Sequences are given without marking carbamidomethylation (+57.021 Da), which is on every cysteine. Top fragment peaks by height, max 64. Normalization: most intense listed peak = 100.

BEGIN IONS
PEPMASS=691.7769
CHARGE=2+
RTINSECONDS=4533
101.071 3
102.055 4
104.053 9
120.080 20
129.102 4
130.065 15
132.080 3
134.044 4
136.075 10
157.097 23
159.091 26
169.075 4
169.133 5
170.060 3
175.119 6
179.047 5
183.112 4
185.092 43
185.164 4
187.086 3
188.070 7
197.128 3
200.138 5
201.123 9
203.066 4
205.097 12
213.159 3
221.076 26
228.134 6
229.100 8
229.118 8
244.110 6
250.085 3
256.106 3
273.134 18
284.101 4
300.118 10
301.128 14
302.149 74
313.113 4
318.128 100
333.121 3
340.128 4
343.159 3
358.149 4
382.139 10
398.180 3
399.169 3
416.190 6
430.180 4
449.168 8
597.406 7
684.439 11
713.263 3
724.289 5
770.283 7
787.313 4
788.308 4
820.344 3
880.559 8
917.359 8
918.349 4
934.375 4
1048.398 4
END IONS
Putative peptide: NWGEGWGFMPSD
P(correct): 98%
PTMs: none; Molecular formula: C63H79N15O19S; Monoisotopic mass: 1381.5397 Da; Mass error: -0.4 ppm; Intensity explained: 57%; Bonds covered: 7 of 11
Fragment ions: 102.055 (E immonium) | 104.053 (M immonium) | 120.080 (F immonium) | 134.044 (y1) | 157.097 (int. PS-28) | 159.091 (W immonium) | 185.092 (int. PS) | 203.066 (y2-18) | 205.097 (int. GF) | 221.076 (y2) | 229.100 (int. MP) | 273.134 (a2) | 284.101 (b2-17) | 300.118 (y3-18) | 301.128 (b2) | 318.128 (y3) | 358.149 (b3) | 449.168 (y4) | 713.263 (b6-17) | 770.283 (b7-17) | 787.313 (b7) | 917.359 (b8-17) | 934.375 (b8) | 1048.398 (b9-17)

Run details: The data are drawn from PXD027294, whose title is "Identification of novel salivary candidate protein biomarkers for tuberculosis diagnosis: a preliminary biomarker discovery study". Biological source: Homo sapiens. Conditions of this sample: material: saliva. The enzyme used for digestion was trypsin. Instrument used: Q Exactive. Fragmentation used: HCD.